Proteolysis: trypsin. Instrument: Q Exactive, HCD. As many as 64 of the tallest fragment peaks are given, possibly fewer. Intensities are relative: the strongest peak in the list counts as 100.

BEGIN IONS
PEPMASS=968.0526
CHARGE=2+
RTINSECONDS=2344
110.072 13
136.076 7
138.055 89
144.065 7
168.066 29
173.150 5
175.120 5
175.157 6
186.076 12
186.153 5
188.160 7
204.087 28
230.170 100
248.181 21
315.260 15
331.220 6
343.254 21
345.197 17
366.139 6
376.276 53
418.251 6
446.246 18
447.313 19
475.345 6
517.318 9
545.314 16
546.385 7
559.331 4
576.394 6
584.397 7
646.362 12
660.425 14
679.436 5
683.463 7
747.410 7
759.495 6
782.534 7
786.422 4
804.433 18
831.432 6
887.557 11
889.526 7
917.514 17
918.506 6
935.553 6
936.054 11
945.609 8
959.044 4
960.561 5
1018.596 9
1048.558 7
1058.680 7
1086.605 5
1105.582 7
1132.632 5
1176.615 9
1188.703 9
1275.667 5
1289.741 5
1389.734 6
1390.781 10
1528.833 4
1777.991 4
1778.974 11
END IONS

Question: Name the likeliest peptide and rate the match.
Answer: (tmt)-DTVTTGLMGAVNVAK(tmt) - 99%

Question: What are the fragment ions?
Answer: 230.170 whole tag | 345.197 b1 | 376.276 y1 | 418.251 a2 | 446.246 b2 | 447.313 y2 | 517.318 a3 | 545.314 b3 | 546.385 y3 | 646.362 b4 | 660.425 y4 | 747.410 b5 | 759.495 y5 | 786.422 b6-H2O | 804.433 b6 | 887.557 y7 | 889.526 a7 | 917.514 b7 | 959.044 p-H2O^2+ | 1018.596 y8 | 1048.558 b8 | 1105.582 b9 | 1176.615 b10 | 1188.703 y10 | 1289.741 y11 | 1389.734 b12 | 1390.781 y12

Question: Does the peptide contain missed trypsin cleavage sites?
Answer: The peptide contains none.

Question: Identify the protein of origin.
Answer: Perilipin-4 (PLIN4, Q96Q06), residues 698 to 712.